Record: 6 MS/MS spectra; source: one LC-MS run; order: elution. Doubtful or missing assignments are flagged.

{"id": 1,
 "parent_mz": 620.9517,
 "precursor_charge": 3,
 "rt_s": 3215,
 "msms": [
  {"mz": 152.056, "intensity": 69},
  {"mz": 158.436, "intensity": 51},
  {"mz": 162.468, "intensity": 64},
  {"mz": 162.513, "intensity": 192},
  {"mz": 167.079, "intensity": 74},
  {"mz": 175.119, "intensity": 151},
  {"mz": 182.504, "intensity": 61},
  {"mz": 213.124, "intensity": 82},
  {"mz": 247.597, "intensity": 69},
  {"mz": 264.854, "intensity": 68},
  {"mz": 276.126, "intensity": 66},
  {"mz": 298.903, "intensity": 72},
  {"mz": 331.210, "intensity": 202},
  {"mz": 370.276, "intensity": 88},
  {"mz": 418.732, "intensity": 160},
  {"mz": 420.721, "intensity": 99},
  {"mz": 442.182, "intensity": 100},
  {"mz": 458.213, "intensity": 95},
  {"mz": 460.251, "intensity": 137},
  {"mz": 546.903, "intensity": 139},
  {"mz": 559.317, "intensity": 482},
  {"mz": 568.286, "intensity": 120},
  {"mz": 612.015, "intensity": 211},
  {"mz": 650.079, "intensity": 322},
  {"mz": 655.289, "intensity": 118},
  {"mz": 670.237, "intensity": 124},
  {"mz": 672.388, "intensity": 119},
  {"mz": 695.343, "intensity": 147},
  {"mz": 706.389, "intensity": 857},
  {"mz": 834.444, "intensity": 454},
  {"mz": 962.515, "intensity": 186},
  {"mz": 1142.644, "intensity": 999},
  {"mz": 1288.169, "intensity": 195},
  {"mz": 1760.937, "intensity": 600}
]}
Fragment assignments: 175.12 is y1; 331.21 is y3; 458.21 is b4-H3PO4; 460.25 is y4; 559.32 is y5; 670.24 is b6; 706.39 is y6; 834.44 is y7; 962.52 is y8
Likeliest peptide: RTS[+79.9663]MGGTQQQFVEGVR (65%) / RT[+79.9663]SMGGTQQQFVEGVR (30%)
These differ only in where the modification sits.

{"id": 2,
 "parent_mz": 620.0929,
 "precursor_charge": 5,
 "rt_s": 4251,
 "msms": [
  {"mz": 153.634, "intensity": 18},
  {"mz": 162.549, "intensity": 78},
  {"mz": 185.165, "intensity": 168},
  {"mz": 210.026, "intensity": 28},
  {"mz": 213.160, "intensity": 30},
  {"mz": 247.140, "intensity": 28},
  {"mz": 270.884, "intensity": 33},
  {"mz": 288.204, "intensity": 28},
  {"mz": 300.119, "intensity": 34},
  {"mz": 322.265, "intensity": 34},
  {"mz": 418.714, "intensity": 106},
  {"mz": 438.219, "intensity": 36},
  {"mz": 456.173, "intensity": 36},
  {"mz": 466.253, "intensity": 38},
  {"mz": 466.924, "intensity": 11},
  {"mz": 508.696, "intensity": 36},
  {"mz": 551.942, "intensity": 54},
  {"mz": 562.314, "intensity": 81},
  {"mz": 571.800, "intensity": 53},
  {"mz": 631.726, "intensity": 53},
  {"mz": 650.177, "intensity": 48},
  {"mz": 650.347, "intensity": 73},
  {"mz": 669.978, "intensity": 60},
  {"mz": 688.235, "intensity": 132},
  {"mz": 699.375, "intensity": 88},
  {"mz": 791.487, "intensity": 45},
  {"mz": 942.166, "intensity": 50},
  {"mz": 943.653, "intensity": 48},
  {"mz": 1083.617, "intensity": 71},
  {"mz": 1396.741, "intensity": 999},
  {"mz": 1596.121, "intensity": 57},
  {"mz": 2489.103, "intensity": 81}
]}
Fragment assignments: 185.17 is a2; 213.16 is b2; 288.20 is y2; 300.12 is internal PSD; 456.17 is internal PDEN; 466.25 is y12 3+; 562.31 is y4; 650.35 is y11 2+; 699.38 is y5; 1396.74 is y12
Likeliest peptide: VIPEQHC[+57.0215]TS[+79.9663]PDENIPSDLATLHHHLR (50%) / VIPEQHC[+57.0215]T[+79.9663]SPDENIPSDLATLHHHLR (5%)
These differ only in where the modification sits.

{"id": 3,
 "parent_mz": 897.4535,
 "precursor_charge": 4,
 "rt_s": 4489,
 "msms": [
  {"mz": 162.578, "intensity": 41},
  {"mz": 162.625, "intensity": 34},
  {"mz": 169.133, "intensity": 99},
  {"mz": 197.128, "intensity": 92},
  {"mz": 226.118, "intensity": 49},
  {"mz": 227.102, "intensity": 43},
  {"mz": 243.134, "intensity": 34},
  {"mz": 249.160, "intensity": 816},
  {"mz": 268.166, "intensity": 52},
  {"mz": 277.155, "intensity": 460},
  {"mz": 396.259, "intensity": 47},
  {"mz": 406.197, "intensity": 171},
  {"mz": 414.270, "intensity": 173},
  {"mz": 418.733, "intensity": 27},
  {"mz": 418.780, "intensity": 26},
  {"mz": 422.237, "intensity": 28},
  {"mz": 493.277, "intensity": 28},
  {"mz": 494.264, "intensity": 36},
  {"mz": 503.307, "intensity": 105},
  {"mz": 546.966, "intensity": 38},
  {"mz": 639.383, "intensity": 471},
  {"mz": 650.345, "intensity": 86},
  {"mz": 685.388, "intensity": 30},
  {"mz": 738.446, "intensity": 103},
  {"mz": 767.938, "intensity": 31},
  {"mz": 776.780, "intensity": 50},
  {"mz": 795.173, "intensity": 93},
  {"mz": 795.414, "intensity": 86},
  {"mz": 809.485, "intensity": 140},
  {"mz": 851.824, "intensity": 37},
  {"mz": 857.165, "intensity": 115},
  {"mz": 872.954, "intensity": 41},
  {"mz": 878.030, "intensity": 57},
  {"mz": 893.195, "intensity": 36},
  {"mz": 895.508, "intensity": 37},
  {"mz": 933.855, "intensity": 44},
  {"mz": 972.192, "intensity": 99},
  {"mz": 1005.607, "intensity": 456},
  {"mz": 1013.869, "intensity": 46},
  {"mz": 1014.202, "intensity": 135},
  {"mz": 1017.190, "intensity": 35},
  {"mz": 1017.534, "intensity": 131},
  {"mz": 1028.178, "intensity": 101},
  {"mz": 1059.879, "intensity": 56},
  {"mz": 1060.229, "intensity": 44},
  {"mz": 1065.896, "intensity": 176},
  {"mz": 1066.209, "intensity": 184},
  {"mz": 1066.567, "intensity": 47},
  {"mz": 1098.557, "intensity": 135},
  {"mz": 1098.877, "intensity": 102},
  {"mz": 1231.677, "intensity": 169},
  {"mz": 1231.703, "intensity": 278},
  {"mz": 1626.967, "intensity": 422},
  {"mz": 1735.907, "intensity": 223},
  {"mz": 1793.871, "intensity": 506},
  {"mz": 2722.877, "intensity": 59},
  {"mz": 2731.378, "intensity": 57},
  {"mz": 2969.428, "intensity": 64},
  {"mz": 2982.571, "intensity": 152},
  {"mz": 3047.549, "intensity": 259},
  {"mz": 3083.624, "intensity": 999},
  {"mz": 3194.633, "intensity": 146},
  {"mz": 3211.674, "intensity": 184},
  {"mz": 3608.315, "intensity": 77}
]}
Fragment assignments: 169.13 is internal PV-CO; 197.13 is internal PV; 226.12 is internal PQ; 227.10 is internal PE; 243.13 is internal LE; 249.16 is a2; 268.17 is internal PVA; 277.16 is b2; 396.26 is y4-H2O; 406.20 is b3; 414.27 is y4; 422.24 is internal VPQP; 493.28 is internal PQPVA; 494.26 is internal PEPVA; 503.31 is y10 2+; 639.38 is y6; 738.45 is y7; 809.49 is y8; 872.95 is p-H3PO4 4+; 878.03 is y17 2+; 893.20 is p-NH3 4+; 1005.61 is y10; 1231.70 is y12; 1626.97 is y16; 2982.57 is y28-H3PO4; 3083.62 is y29-H3PO4
Likeliest peptide: YLETS[+79.9663]DDDQIDTEKVKPVAKPEPVAVPQPVAK (50%) / YLETSDDDQIDT[+79.9663]EKVKPVAKPEPVAVPQPVAK (25%) / YLET[+79.9663]SDDDQIDTEKVKPVAKPEPVAVPQPVAK (15%)
These differ only in where the modification sits.

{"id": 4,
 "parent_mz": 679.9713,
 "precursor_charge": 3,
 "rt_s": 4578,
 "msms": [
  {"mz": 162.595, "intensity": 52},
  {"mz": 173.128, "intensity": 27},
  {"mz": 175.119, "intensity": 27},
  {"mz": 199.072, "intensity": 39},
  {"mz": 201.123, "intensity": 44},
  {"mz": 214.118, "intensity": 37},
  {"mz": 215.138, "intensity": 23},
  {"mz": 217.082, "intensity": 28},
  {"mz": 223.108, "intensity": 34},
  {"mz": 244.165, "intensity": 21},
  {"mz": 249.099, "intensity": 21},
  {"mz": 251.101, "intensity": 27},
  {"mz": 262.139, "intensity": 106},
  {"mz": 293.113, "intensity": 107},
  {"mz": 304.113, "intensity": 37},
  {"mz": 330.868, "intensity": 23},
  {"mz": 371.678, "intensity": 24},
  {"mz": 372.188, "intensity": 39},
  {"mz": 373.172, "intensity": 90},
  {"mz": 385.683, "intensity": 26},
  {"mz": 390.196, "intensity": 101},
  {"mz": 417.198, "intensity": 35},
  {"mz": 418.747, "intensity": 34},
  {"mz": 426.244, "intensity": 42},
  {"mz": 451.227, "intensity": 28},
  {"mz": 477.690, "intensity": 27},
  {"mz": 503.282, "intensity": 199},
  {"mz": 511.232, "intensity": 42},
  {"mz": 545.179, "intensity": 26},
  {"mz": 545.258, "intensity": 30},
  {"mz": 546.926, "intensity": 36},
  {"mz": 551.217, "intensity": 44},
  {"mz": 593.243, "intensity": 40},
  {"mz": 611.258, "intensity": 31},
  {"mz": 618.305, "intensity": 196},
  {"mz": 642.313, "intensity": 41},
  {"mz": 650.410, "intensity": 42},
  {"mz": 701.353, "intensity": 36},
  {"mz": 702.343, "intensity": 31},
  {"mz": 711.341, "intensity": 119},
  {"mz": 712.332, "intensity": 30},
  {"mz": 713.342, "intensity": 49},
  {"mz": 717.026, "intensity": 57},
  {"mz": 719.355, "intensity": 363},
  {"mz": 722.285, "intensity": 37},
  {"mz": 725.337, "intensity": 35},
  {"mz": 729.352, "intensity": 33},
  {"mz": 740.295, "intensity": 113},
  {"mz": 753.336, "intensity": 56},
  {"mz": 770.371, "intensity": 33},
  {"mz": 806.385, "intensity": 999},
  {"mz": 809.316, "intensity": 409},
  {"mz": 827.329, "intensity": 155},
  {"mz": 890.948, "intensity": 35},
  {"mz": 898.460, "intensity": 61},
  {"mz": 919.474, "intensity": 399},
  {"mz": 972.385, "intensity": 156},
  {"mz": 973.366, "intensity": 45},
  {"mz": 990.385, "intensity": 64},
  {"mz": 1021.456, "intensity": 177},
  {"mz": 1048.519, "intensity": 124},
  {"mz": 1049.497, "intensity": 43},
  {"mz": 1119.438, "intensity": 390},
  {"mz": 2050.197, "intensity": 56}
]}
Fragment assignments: 173.13 is internal LS-CO; 199.07 is internal SE-H2O; 201.12 is internal LS; 217.08 is internal SE; 223.11 is internal SY-CO; 251.10 is internal SY; 262.14 is y2; 293.11 is internal YE; 304.11 is internal SES; 372.19 is y3-H2O; 373.17 is y3-NH3; 390.20 is y3; 417.20 is internal LSES; 426.24 is b4-H3PO4; 451.23 is y8-H2O 2+; 503.28 is y4; 511.23 is b9-H3PO4 2+; 551.22 is b9-H2O 2+; 593.24 is b5-H2O; 611.26 is b5; 618.31 is y5; 642.31 is b6-H3PO4; 701.35 is y6-H2O; 719.36 is y6; 722.29 is b6-H2O; 729.35 is b7-H3PO4; 740.30 is b6; 806.39 is y7; 809.32 is b7-H2O; 827.33 is b7; 919.47 is y8; 972.39 is b8-H2O; 973.37 is b8-NH3; 990.39 is b8; 1021.46 is b9-H3PO4; 1048.52 is y9; 1119.44 is b9
Likeliest peptide: SRS[+79.9663]LSESYELSTDLQDK (70%) / S[+79.9663]RSLSESYELSTDLQDK (30%)
These differ only in where the modification sits.

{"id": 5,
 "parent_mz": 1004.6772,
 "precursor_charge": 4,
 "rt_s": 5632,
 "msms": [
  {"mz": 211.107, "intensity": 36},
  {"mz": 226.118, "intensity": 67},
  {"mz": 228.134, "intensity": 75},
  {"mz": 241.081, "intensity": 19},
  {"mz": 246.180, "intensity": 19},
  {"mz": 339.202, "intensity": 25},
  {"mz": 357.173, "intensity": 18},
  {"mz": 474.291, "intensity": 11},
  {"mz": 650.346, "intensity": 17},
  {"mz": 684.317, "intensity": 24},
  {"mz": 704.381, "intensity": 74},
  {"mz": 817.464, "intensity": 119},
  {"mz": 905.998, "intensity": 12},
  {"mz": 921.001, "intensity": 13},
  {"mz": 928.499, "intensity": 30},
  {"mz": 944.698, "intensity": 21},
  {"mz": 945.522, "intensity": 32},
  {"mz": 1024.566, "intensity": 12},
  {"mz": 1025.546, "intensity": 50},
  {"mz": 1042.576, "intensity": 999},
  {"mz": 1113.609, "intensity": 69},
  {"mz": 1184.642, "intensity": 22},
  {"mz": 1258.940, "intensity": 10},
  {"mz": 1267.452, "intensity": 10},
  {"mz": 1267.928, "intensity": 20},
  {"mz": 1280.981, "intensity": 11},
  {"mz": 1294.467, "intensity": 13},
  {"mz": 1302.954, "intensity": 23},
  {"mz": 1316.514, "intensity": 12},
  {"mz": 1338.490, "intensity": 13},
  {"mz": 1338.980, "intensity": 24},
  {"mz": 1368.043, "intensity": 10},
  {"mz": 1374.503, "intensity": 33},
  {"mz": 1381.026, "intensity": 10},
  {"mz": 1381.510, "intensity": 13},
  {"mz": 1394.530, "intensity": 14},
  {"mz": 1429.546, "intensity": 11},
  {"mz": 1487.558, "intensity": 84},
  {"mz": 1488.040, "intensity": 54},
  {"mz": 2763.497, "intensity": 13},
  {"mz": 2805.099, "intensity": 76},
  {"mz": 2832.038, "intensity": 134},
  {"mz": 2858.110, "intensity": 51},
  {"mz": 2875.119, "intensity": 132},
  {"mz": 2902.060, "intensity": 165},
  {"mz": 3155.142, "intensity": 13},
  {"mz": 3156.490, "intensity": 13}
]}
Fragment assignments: 211.11 is b2-NH3; 226.12 is internal PQ; 228.13 is b2; 246.18 is y2; 339.20 is internal PQL; 357.17 is b3; 474.29 is y4; 684.32 is internal PQLTED; 704.38 is y6; 817.46 is y7; 921.00 is b22 3+; 928.50 is y8-NH3; 945.52 is y8; 1024.57 is y9-H2O; 1025.55 is y9-NH3; 1042.58 is y9; 1113.61 is y10; 1184.64 is y11; 1487.56 is b25 2+; 2805.10 is b24-H3PO4; 2832.04 is b23
Likeliest peptide: VQEEEEEEDDDYRGHYS[+79.9663]PQETDAAAPQLTEDLVK (75%) / VQEEEEEEDDDYRGHYSPQET[+79.9663]DAAAPQLTEDLVK (10%)
These differ only in where the modification sits.

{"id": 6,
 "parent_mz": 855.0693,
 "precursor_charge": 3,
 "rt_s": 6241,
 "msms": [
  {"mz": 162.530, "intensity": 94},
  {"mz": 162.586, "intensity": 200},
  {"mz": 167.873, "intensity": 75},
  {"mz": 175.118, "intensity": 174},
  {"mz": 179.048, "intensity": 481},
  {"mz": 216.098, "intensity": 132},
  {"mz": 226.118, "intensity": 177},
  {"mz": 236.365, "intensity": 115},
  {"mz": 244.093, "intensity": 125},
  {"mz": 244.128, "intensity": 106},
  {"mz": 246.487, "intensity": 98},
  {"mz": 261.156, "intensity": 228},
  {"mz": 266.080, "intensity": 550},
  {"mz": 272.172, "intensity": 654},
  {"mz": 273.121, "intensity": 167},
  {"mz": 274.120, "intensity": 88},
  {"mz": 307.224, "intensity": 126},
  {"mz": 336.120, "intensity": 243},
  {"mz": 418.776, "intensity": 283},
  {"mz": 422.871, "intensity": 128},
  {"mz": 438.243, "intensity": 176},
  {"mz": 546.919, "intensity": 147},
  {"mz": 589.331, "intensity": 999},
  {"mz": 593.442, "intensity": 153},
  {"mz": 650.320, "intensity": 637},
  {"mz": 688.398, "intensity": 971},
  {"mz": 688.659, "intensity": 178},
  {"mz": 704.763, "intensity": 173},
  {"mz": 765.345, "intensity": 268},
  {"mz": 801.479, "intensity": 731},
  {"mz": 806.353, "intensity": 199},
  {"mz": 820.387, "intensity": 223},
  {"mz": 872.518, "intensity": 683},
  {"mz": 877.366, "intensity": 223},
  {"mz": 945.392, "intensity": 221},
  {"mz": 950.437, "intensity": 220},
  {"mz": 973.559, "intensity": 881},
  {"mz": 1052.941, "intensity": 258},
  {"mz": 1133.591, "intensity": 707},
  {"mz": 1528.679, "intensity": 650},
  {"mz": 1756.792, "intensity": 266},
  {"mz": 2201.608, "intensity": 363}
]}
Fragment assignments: 216.10 is internal SQ; 226.12 is b2-H2O; 244.09 is internal DQ; 244.13 is b2; 261.16 is y2; 273.12 is internal GSQ; 274.12 is internal LC[+57.0215]; 589.33 is y5; 688.40 is y6; 801.48 is y7; 872.52 is y8; 945.39 is b10; 973.56 is y9; 1133.59 is y10
Likeliest peptide: DKEGDGAGSQEDQLC[+57.0215]TALVSQLNK (90%)

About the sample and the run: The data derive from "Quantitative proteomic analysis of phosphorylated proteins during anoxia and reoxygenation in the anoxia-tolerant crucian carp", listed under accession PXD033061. The sample was sourced from Carassius carassius. Sample details: material: brain; extract: phosphopeptides (TiO2 enrichment). Protease used: trypsin. Source instrument: Q Exactive.